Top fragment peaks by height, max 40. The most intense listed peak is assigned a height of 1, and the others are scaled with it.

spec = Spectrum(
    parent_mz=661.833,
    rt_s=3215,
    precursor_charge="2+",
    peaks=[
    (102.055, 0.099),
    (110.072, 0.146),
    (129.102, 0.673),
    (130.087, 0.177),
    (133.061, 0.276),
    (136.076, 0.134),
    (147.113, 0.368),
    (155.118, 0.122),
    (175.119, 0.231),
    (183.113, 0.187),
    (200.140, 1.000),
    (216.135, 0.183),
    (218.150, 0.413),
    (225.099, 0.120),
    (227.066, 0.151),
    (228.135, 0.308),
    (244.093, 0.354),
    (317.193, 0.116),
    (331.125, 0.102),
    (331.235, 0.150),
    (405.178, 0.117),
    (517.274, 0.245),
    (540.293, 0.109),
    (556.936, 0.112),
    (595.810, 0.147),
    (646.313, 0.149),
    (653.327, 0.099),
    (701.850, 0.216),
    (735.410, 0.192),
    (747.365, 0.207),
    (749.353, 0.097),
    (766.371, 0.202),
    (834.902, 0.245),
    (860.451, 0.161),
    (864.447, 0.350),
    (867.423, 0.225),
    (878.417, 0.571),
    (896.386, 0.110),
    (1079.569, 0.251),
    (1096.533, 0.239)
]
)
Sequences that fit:
  DQSKEFQEIAK [confident]
Chemical formula: C57H91N15O21
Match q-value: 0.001
From protein: Mammalian ependymin-related protein 1-like (DPMN_088273, A0A9D4KTU5)
Position in protein: 36-46
Measured neutral mass: 1321.651 Da
Termini: one end was not made by the enzyme
Order not fixed by the main ion series: D1-Q2, F6-E8
Fragment matches:
ion	m/z
Imm-E	102.055
y1-H2O	129.102
y1-NH3	130.087
y1	147.113
y2-H2O	200.140
y2	218.150
b2-NH3	227.066
b2	244.093
b3	331.125
y3	331.235
int(EFQ)	405.178
y9++	540.293
y10-NH3++	595.810
precursor-NH3++	653.327
y6	735.410
y7	864.447
y9	1079.569

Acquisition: Sample: Dreissena rostriformis bugensis. The protein sample was treated with trypsin for digestion. Instrument of acquisition: Q Exactive HF-X.